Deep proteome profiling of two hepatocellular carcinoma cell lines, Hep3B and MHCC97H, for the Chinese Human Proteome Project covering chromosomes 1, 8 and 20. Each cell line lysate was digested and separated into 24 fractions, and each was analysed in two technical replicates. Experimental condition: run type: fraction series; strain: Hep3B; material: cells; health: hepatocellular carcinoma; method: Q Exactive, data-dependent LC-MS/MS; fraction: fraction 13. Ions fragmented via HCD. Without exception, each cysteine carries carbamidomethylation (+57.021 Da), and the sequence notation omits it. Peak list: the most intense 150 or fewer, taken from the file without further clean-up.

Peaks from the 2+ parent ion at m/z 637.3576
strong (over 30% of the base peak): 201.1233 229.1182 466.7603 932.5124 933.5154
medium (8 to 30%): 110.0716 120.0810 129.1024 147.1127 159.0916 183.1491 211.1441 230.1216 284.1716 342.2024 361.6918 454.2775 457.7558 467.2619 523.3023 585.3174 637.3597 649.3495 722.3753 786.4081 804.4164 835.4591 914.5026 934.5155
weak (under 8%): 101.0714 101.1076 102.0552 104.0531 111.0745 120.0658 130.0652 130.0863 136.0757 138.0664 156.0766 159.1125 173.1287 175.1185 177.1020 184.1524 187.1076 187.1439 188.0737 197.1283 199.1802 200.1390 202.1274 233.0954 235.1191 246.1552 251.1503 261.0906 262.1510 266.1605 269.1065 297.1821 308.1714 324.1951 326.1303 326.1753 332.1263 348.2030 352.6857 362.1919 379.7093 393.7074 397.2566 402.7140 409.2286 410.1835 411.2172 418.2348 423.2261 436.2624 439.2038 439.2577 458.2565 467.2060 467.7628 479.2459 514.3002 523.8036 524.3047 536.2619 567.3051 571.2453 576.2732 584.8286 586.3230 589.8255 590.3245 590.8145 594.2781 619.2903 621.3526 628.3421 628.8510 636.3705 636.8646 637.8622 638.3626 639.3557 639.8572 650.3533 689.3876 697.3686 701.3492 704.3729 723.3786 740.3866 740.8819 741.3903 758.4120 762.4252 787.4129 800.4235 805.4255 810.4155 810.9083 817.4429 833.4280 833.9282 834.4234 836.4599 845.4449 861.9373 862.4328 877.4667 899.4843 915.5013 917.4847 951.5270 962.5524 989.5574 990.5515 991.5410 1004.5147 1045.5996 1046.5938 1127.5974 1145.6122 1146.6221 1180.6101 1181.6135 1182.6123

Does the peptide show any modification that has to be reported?
No modification to report.

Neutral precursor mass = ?
Neutral mass: 1272.701 Da; formula: (m/z − 1.00728) × 2.

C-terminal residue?
That is lysine (K).

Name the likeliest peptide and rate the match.
DLLPLHMGLHK
Estimated confidence: firm, 99%

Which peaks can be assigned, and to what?
mz,ion
147.1127,y1
284.1716,y2
397.2566,y3
454.2775,y4
585.3174,y5
722.3753,y6
361.6918,y6++
835.4591,y7
418.2348,y7++
932.5124,y8
466.7603,y8++
1045.5996,y9
523.3023,y9++
229.1182,b2
342.2024,b3
439.2577,b4
877.4667,b8
990.5515,b9
1127.5974,b10
129.1024,y1-H2O
130.0863,y1-NH3
266.1605,y2-H2O
324.1951,b3-H2O
201.1233,a2
962.5524,a9
637.3597,prec++
183.1491,internal LP-CO
211.1441,internal LP
251.1503,internal LH
269.1065,internal HM
308.1714,internal GLH
326.1303,internal HMG
348.2030,internal PLH
479.2459,internal PLHM
536.2619,internal PLHMG
649.3495,internal PLHMGL
101.1076,imm K
104.0531,imm M
110.0716,imm H
111.0745,imm H isotope
184.1524,internal LP-CO isotope
202.1274,a2 isotope
230.1216,b2 isotope
362.1919,y6++ isotope
467.2619,y8++ isotope
467.7628,y8++ 2nd isotope
523.8036,y9++ isotope
524.3047,y9++ 2nd isotope
586.3230,y5 isotope
637.8622,prec++ isotope
638.3626,prec++ 2nd isotope
650.3533,internal PLHMGL isotope
723.3786,y6 isotope
836.4599,y7 isotope
933.5154,y8 isotope
934.5155,y8 2nd isotope
1046.5938,y9 isotope